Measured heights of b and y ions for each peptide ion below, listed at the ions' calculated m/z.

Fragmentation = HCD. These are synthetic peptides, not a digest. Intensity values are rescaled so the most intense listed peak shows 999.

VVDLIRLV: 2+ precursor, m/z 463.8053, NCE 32
728.466  999 y6
613.440  210 y5
827.535  160 y7
199.144  140 b2
500.355  110 y4
314.171  70 b3
387.271  40 y3
118.086  20 y1
809.524  10 b7

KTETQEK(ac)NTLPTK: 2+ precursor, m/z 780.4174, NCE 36
345.213  999 y3
248.160  310 y2
147.113  220 y1
230.150  110 b2
1215.622  110 b10
887.447  100 b7
1102.537  100 b9
551.772  90 b9^2+
458.297  80 y4
1001.490  70 b8
1100.595  70 y9
1201.642  70 y10
1330.685  70 y11
1431.733  70 y12
717.341  60 b6
843.493  60 y7
673.388  50 y6
972.536  50 y8
588.299  40 b5
359.193  20 b3
559.345  20 y5
1312.674  20 b11

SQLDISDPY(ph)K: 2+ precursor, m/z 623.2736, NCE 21
1030.449  999 y8
216.098  949 b2
689.254  689 y5
917.365  679 y7
487.195  340 y3
329.182  290 b3
444.209  250 b4
557.293  250 b5
802.338  250 y6
602.222  160 y4
759.352  100 b7
515.728  80 y8^2+
644.325  60 b6
579.758  40 y9^2+
147.113  20 y1

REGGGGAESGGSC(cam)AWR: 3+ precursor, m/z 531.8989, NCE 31
585.274  999 b7
714.317  789 b8
514.237  719 b6
793.341  689 y7
880.373  619 y8
736.320  569 y6
592.266  370 y4
432.235  340 y3
679.298  300 y5
361.198  240 y2
175.119  200 y1
801.349  140 b9
296.637  110 y4^2+
457.215  90 b5
915.391  90 b11
293.141  80 b7^2+
440.690  80 y8^2+
858.370  80 b10
397.174  60 y7^2+
401.178  60 b9^2+
1009.416  60 y9
340.153  30 y5^2+
357.662  30 b8^2+
458.199  30 b11^2+
257.622  20 b6^2+
368.663  20 y6^2+

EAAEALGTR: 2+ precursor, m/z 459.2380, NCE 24
517.309  999 y5
333.188  869 y3
446.272  649 y4
201.087  480 b2
717.389  480 y7
646.352  370 y6
272.124  250 b3
359.198  70 y7^2+
276.167  60 y2
175.119  40 y1
788.426  40 y8
323.680  30 y6^2+
401.167  30 b4
472.204  30 b5
223.640  20 y4^2+
585.288  10 b6

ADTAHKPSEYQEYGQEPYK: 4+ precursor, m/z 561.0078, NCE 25
679.305  999 b12^2+
721.363  819 b7
614.783  360 b11^2+
407.229  270 y3
884.415  220 y7
536.271  140 y4
664.330  130 y5
550.754  120 b10^2+
760.831  110 y12^2+
442.711  70 y7^2+
147.113  60 y1
187.071  60 b2
789.347  60 b14^2+
361.179  50 y6^2+
410.191  50 b11^3+
1013.457  50 y8
853.376  40 b15^2+
310.176  30 y2
332.669  30 y5^2+
469.222  30 b9^2+
496.215  30 b5
917.898  30 b16^2+
204.118  20 y3^2+
288.119  20 b3
453.205  20 b12^3+
624.310  20 b6
937.437  20 b9
526.567  10 b14^3+

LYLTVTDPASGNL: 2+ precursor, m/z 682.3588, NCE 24
558.288  999 y6
277.155  579 b2
806.429  360 b7
774.363  270 y8
974.519  260 b9
590.355  230 b5
673.315  230 y7
390.239  190 b3
491.286  190 b4
246.145  180 y2
390.198  140 y4
132.102  130 y1
873.431  120 y9
1232.616  120 b12
303.166  100 y3
691.403  90 b6
1061.551  80 b10
1087.563  80 y11
1118.573  80 b11
461.235  20 y5
903.482  20 b8

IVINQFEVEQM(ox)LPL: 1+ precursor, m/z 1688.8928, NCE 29
1347.661  999 b11
943.525  569 b8
844.456  500 b7
1200.626  450 b10
1072.567  410 b9
715.414  250 b6
1460.745  240 b12
568.345  170 b5
229.155  110 y2
845.444  60 y7
213.160  40 b2
440.287  40 b4
489.274  40 y4
326.244  20 b3
342.239  20 y3

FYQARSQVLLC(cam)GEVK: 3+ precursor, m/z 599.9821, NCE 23
744.404  999 y13^2+
680.374  315 y12^2+
705.360  219 y6
311.139  178 b2
592.276  178 y5
825.935  178 y14^2+
490.751  150 b8^2+
818.444  150 y7
547.293  96 b9^2+
441.217  82 b7^2+
980.495  68 b8
439.198  55 b3
644.856  55 y11^2+
881.426  55 b7
409.726  41 y7^2+
603.835  41 b10^2+
776.882  41 b13^2+
147.113  27 y1
246.181  27 y2
353.184  27 y6^2+
432.245  27 y4
917.512  27 y8
1093.579  27 b9
333.672  14 b5^2+
666.336  14 b5

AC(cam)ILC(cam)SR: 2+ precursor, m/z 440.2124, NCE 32
648.350  999 y5
535.266  909 y4
232.075  549 b2
422.182  310 y3
175.119  200 y1
262.151  80 y2
808.380  50 y6
345.159  40 b3
404.694  30 y6^2+

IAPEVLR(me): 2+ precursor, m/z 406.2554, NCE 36
530.330  999 y4
401.287  689 y3
314.195  470 y5^2+
627.382  470 y5
189.135  430 y1
185.128  140 b2
302.219  140 y2
698.420  60 y6

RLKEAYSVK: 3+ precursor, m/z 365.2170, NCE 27
147.113  999 y1
264.169  819 b4^2+
496.277  799 y4
333.213  659 y3
270.192  649 b2
398.287  629 b3
567.314  629 y5
299.687  390 b5^2+
696.356  290 y6
527.330  280 b4
424.735  270 b7^2+
598.367  250 b5
246.181  200 y2
381.219  180 b6^2+
848.462  150 b7